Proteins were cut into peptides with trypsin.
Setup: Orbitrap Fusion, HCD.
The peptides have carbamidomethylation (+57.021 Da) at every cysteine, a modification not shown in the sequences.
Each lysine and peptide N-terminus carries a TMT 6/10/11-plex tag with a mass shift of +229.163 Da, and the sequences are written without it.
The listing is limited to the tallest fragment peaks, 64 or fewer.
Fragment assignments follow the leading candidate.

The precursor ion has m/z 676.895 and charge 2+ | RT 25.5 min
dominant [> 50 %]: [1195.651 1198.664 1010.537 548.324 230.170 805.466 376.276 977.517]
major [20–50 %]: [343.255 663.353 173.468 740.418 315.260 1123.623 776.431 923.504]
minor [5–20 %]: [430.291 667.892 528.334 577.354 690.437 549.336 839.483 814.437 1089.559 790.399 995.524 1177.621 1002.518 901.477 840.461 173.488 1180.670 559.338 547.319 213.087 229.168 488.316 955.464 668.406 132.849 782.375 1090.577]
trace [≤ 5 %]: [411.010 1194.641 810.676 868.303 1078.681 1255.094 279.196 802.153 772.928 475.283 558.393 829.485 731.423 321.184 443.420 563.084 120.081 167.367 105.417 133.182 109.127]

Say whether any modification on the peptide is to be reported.
Negative.

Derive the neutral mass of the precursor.
Neutral mass = 2 × (m/z − 1.00728) = 1351.775 Da.

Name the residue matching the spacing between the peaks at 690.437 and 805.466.
The residue mass of aspartate (D) is 115.027, which matches the gap of 115.029.

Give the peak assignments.
376.276: y1 +K | 548.324: y3 +GD | 663.353: y4 +D | 776.431: y5 +I | 923.504: y6 +F | 1010.537: y7 +S | 343.255: b1 +I | 430.291: b2 +S | 577.354: b3 +F | 690.437: b4 +I | 805.466: b5 +D | 977.517: b7 +GD | 559.338: b3-H2O | 315.260: a1 | 667.892: p-H2O^2 | 120.081: immonium F | 230.170: intact tag

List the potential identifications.
ISFIDGDK
Confidence: secure, 99%